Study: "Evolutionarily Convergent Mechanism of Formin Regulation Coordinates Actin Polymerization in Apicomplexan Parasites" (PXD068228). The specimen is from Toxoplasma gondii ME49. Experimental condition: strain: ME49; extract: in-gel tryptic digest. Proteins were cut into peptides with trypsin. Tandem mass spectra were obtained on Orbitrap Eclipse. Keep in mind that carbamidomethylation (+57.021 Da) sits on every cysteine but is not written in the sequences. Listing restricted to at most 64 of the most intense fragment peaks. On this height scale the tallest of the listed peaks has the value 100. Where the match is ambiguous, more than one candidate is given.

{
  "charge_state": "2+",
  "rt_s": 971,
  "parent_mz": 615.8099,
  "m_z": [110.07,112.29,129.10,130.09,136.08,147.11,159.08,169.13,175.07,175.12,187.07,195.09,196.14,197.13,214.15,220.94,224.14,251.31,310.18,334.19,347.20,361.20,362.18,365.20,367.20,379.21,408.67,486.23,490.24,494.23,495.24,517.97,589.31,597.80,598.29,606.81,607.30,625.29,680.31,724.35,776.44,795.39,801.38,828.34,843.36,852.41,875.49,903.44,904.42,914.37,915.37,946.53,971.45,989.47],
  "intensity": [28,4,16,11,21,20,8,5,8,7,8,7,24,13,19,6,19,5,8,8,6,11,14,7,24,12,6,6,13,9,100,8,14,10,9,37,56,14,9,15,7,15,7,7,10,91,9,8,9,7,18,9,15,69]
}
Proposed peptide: QLHGAVEEGYK
Confidence: 0.99
Mods: none
Elemental formula: C54H83N15O18
Calculated monoisotopic mass: 1229.6041 Da
Protein: Uncharacterized protein (TGME49_225690, S8G5U5)
Taxon: Toxoplasma gondii
Measured neutral mass: 1229.605 Da
Order taken from the database: Q1-L2
Ions assigned:
147.11 y(1)
310.18 y(2)
367.20 y(3)
625.29 y(5)
724.35 y(6)
795.39 y(7)
852.41 y(8)
989.47 y(9)
495.24 y(9)(2+)
379.21 b(3)
129.10 y(1)-H2O
130.09 y(1)-NH3
224.14 b(2)-H2O
361.20 b(3)-H2O
362.18 b(3)-NH3
490.24 b(5)-NH3
589.31 b(6)-NH3
903.44 b(9)-H2O
904.42 b(9)-NH3
214.15 a(2)
606.81 prec-H2O(2+)
607.30 prec-NH3(2+)
159.08 int(EG-CO)
187.07 int(EG)
195.09 int(HG)
365.20 int(HGAV)
110.07 immonium H
136.08 immonium Y